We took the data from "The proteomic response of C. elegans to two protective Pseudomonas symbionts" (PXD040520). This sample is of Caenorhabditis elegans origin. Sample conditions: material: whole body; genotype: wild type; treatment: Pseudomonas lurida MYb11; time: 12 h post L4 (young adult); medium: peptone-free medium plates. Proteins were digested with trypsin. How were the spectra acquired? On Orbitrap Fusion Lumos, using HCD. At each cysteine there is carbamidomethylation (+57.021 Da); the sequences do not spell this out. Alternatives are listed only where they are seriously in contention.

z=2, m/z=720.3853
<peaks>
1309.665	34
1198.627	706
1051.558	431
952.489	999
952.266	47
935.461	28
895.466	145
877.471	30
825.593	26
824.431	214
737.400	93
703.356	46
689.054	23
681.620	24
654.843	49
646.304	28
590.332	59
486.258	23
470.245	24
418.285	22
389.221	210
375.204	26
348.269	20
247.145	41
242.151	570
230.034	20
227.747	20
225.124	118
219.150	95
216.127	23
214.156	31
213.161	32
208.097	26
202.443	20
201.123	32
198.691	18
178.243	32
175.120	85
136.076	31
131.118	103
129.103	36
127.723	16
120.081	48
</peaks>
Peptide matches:
1. LQFVGASFSNTLR, probability 99%
Calculated monoisotopic mass: 1438.7569 Da
Precursor error: -0.6 ppm
Share of listed intensity explained: 85%
Backbone bonds with an ion: 8 of 12
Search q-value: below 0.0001
From protein: CUB_2 domain-containing protein (CELE_K11H12.4, P91369)
Residues: 298-310
Observed mass: 1438.756 Da
Order not shown by the fragments: L1-Q2, S9-L12
Annotation: 175.120 y1, 590.332 y5, 737.400 y6, 824.431 y7, 895.466 y8, 952.489 y9, 1051.558 y10, 1198.627 y11, 242.151 b2, 389.221 b3, 935.461 y9-NH3, 1309.665 y12-NH3, 654.843 y12-H2O^2, 225.124 b2-NH3, 214.156 a2, 219.150 internal FV-CO, 247.145 internal FV, 375.204 internal QFV, 120.081 immonium F